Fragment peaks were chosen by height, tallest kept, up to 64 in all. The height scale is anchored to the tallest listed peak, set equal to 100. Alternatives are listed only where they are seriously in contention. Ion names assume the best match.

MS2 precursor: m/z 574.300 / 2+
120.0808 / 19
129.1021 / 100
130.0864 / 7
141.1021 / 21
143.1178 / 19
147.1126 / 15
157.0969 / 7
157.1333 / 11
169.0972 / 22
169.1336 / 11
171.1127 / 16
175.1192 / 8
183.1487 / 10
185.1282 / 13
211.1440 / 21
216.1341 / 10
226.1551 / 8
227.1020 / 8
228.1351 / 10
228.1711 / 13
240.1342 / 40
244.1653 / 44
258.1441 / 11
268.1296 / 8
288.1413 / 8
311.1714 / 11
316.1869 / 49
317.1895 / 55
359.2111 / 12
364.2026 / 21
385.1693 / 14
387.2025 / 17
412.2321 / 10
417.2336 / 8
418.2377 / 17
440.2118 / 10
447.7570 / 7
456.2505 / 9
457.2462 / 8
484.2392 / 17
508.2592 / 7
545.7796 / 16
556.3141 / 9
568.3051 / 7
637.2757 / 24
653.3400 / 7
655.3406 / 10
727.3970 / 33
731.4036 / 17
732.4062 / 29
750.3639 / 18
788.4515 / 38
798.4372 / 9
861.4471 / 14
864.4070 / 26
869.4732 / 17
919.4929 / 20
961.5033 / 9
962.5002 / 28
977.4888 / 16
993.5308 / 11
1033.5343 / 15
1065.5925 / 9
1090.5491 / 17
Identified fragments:
147.1126 → y1 +K
637.2757 → y6
750.3639 → y7 +L
864.4070 → y8 +N
977.4888 → y9 +I
171.1127 → b2 +AV
129.1021 → y1-18
130.0864 → y1-17
216.1341 → y2-18
143.1178 → a2
Plausible peptides:
- AVINLSSNDSK - 90%
Explained intensity: 22% | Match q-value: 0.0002 | Species: Akkermansia muciniphila | Observed mass: 1146.585 Da | Order not fixed by the main ion series: A1-V2, S6-S10

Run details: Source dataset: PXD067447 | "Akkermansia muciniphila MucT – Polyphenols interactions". Sample origin: Akkermansia muciniphila ATCC BAA-835. Sample details: strain: MucT (ATCC BAA-835); material: cells; medium: basal medium; treatment: vehicle control; time: 21 h. Digestion protease: trypsin. Fragment spectra were generated by HCD and measured on Orbitrap Exploris 480.